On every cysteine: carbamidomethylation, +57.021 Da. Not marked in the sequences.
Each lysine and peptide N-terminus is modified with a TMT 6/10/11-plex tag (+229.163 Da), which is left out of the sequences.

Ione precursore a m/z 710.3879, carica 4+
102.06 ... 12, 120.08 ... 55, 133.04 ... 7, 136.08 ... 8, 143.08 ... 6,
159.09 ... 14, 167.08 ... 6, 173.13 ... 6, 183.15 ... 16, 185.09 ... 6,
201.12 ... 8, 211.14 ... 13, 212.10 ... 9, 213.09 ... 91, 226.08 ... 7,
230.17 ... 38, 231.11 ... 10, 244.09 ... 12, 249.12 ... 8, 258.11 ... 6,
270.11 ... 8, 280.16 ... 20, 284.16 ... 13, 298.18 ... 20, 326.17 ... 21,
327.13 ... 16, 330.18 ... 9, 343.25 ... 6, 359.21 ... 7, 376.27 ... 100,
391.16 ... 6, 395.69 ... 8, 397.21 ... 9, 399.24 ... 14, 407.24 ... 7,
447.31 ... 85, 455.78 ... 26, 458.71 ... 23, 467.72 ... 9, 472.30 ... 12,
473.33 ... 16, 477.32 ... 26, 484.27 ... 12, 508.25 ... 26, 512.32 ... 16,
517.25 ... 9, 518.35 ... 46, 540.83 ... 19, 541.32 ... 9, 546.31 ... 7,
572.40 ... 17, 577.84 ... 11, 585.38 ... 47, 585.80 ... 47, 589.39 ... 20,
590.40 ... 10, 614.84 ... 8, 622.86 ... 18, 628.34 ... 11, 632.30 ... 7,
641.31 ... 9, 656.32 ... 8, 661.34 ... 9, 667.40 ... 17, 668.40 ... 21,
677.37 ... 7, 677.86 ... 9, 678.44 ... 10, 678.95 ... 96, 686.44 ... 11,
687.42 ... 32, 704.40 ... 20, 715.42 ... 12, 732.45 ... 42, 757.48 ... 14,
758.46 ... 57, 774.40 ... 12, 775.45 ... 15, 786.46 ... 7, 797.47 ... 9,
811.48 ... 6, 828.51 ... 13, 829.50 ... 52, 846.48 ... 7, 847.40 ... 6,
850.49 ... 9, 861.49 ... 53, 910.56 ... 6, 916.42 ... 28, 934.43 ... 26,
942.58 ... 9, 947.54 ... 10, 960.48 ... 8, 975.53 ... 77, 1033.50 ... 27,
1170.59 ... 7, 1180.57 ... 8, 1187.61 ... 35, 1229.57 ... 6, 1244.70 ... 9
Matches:
1) STQDEGSVFTVTLPLSTAADAAAK	0.99
Mods: only the fixed ones; Calculated monoisotopic mass: 2837.5064 Da; Precursor error: +5.7 ppm; Share of listed intensity explained: 29%; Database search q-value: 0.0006; Neutral mass: 2837.522 Da
Marked peaks: {"376.27": "y1", "447.31": "y2", "120.08": "imm. F", "518.35": "y3", "230.17": "cleaved tag", "916.42": "b7-H2O", "1033.50": "b8", "934.43": "b7", "589.39": "y4", "298.18": "internal-PLS", "280.16": "internal-PLS-H2O", "622.86": "y11^2+", "775.45": "y6", "102.06": "imm. E", "947.54": "y8", "1244.70": "y11", "661.34": "b4", "1180.57": "b9", "846.48": "y7", "546.31": "b3", "847.40": "b6", "258.11": "internal-AAD"}

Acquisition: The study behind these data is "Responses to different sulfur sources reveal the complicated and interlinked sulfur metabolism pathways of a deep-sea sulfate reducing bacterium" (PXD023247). The sample is from Oceanidesulfovibrio marinus. Sample details: run type: fraction series; strain: CS1; material: cells. The digestion used trypsin. For these measurements the instrument was Q Exactive Plus and fragmentation was done by HCD.